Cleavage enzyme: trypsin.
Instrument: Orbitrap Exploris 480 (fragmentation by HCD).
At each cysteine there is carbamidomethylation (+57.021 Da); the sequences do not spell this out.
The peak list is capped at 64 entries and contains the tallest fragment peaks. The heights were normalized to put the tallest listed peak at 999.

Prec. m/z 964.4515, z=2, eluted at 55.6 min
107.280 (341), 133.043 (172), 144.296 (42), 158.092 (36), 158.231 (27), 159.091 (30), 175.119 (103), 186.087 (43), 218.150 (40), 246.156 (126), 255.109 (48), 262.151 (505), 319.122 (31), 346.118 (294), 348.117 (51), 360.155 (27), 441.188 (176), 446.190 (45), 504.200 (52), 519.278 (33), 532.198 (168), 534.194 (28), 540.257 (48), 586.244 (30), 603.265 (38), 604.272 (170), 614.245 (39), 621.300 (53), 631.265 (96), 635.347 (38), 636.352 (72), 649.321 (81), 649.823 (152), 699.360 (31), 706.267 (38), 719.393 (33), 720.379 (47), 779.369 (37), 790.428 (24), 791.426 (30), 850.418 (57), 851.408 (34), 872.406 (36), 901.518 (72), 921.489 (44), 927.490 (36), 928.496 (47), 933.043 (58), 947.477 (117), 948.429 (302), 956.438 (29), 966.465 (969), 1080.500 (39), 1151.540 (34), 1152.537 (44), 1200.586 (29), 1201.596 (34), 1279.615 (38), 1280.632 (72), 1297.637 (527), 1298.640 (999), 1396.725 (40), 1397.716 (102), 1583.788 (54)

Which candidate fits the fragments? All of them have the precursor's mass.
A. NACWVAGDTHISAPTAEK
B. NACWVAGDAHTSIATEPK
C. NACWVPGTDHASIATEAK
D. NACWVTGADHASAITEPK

Answer: C

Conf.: secure, 99%
Explained peaks:
m/z 133.043: C(cam) immonium
m/z 158.092: a2
m/z 159.091: W immonium
m/z 186.087: b2
m/z 218.150: y2
m/z 346.118: b3
m/z 504.200: a4
m/z 519.278: y5
m/z 532.198: b4
m/z 614.245: b5-NH3
m/z 631.265: b5
m/z 649.321: y13++
m/z 719.393: y7
m/z 790.428: y8
m/z 927.490: y9
m/z 1200.586: y12
m/z 1201.596: y12 13C
m/z 1279.615: y13-H2O
m/z 1297.637: y13